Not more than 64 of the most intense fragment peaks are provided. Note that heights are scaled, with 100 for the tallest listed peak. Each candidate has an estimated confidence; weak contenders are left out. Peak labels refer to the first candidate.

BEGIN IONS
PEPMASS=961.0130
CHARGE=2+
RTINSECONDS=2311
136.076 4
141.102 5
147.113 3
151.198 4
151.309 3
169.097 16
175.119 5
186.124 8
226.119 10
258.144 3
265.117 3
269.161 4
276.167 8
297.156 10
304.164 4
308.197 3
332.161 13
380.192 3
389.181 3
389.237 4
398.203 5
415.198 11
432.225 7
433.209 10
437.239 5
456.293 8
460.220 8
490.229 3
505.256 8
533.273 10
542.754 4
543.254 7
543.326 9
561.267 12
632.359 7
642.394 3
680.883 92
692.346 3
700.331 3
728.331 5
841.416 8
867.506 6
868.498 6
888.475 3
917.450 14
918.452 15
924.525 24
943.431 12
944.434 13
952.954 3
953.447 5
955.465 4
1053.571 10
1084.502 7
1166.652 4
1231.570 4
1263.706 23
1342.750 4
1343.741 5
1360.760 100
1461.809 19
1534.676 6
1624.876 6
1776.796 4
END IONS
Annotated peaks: 175.12 = y1, 456.29 = y4, 543.33 = y5, 642.39 = y6, 867.51 = y8, 924.53 = y9, 1053.57 = y10, 1166.65 = y11, 1263.71 = y12, 632.36 = y12 2+, 1360.76 = y13, 680.88 = y13 2+, 1461.81 = y14, 1624.88 = y15, 226.12 = b3, 297.16 = b4, 460.22 = b5, 561.27 = b6, 1342.75 = y13-H2O, 1343.74 = y13-NH3, 888.48 = y17-NH3 2+, 543.25 = b6-H2O, 269.16 = a4, 432.23 = a5, 533.27 = a6, 141.10 = int AP-CO, 169.10 = int AP, 265.12 = int YT, 308.20 = int PPL, 332.16 = int PAY, 433.21 = int PAYT, 437.24 = int PPLQ(+0.98), 136.08 = Imm-Y
Top candidate: GAPAYTPPLQ(+0.98)GPQVSPLAR (almost certain, 99%)
Modified residues: deamidation on Q10; Elemental formula: C87H137N23O26; Calculated monoisotopic mass: 1920.0105 Da; Precursor mass error: +0.5 ppm; Share of listed intensity explained: 71%; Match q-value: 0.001

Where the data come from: The biological material was derived from Sus scrofa domesticus. Sample conditions: material: decellularized heart extracellular matrix hydrogel. Proteolysis: trypsin. Spectra from Q Exactive HF, fragmentation method HCD.